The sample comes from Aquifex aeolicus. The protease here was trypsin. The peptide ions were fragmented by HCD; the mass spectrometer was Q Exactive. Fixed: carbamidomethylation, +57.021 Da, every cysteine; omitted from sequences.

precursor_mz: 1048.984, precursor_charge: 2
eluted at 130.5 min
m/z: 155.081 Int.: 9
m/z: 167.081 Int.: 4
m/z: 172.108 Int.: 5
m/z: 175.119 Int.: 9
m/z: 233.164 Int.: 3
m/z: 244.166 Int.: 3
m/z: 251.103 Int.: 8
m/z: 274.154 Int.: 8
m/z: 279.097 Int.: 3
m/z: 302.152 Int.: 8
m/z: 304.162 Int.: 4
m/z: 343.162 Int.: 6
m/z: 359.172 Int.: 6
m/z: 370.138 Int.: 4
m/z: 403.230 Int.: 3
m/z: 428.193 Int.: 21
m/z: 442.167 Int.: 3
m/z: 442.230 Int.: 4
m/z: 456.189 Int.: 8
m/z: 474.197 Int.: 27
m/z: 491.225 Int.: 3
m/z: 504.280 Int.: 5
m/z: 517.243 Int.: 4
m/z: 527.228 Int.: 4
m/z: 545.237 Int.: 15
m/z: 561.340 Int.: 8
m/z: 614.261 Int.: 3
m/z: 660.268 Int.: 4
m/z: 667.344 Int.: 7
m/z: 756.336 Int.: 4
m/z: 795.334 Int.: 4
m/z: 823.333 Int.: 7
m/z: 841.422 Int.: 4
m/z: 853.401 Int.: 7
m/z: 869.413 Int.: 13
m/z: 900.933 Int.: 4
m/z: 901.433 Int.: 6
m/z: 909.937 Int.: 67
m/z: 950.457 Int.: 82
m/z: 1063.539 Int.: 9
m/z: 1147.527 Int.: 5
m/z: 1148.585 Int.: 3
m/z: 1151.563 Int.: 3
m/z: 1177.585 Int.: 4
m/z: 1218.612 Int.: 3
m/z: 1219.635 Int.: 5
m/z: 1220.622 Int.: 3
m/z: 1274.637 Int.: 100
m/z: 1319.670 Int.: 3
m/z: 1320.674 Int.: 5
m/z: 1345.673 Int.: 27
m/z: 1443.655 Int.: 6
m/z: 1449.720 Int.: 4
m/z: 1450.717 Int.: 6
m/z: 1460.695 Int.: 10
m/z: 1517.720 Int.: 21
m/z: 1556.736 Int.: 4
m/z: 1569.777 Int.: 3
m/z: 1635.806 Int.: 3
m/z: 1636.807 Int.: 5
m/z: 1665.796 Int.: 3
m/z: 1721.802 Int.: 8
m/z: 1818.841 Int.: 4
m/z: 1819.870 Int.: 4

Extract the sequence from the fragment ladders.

Since the precursor at m/z 1048.984 has charge 2+, its neutral mass is 2095.953 Da.

In the y series, reading runs from the C-terminus and begins at water plus a proton (19.018):
y1 175.119: +156.101 = R
y2 304.162: +129.043 = E
y3 403.230: +99.068 = V
y4 504.280: +101.050 = T
y5 667.344: +163.064 = Y
y7 853.401: +186.057 = a gap that fits A + D, or E + G (order open)
y8 950.457: +97.056 = P
y9 1063.539: +113.082 = L/I
y10 1177.585: +114.046 = N
y11 1274.637: +97.052 = P
y12 1345.673: +71.036 = A
y13 1460.695: +115.022 = D
y14 1517.720: +57.025 = G
y16 1721.802: +204.082 = a gap that fits F + G (order open)
Interval from the last y ion to the full peptide (MH+): 375.16 = an unresolved gap

Take a proton (1.007) as the start and read the b series from the N-terminus:
b2 279.097: +278.090 = a gap that fits D + Y, or F + M, or M + M(+15.99) (order open)
b? 823.333: +544.236 = an unresolved gap

Joining the ladders at b 279.097 and y 1721.802: 97.07 = P

Result: [gap 278.090]P[gap 204.082]GDAPNLP[gap 186.057]YTVER, incomplete where a mass is shown. Read L as L or I.

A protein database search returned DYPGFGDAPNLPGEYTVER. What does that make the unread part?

278.090: DY, 278.090 by calculation
204.082: GF, 204.090 by calculation
186.057: GE, 186.064 by calculation
Whole peptide: calculated 2095.949 Da, measured 2095.953.

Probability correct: 99%
Ion assignments: [(1274.637, "y11+"), (950.457, "y8+"), (909.937, "y17++"), (1345.673, "y12+"), (474.197, "internal PGFGD"), (1517.720, "y14+"), (545.237, "internal PGFGDA"), (1460.695, "y13+"), (1063.539, "y9+"), (155.081, "internal PG"), (175.119, "y1+"), (251.103, "a2+"), (1721.802, "y16+"), (302.152, "internal PGF"), (823.333, "b8+"), (853.401, "y7+"), (667.344, "y5+"), (359.172, "internal PGFG"), (901.433, "y17-NH3++"), (504.280, "y4+"), (1177.585, "y10+"), (900.933, "y17-H2O++"), (304.162, "y2+"), (795.334, "a8+"), (403.230, "y3+"), (279.097, "b2+")]